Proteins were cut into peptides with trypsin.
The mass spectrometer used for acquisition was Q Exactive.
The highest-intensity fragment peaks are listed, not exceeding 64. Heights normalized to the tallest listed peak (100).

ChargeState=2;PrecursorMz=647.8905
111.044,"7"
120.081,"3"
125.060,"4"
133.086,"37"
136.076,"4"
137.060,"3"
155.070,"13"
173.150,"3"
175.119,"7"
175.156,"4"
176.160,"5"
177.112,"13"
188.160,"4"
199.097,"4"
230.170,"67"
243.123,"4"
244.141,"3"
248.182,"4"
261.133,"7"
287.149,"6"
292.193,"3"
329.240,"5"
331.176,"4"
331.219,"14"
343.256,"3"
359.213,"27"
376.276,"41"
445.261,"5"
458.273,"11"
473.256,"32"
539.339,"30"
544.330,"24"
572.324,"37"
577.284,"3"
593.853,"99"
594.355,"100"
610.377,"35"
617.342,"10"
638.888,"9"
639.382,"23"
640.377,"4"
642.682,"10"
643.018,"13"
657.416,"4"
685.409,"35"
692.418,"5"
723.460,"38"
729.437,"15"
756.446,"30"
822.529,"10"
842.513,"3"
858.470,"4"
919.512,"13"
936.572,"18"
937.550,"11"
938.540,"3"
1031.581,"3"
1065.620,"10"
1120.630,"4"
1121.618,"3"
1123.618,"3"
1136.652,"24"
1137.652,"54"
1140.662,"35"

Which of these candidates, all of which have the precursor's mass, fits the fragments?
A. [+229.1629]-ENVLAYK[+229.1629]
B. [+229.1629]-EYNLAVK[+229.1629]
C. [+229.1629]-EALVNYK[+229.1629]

Result: A, [+229.1629]-ENVLAYK[+229.1629].

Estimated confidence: 99%
Peak labels: imm. Y at 136.076 | intact tag at 230.170 | a1+ at 331.219 | b1+ at 359.213 | y1+ at 376.276 | a2+ at 445.261 | b2+ at 473.256 | y2+ at 539.339 | a3+ at 544.330 | b3+ at 572.324 | y3+ at 610.377 | parent-H2O++ at 638.888 | parent-NH3++ at 639.382 | a4+ at 657.416 | b4+ at 685.409 | y4+ at 723.460 | b5+ at 756.446 | y5+ at 822.529 | b6+ at 919.512 | y6+ at 936.572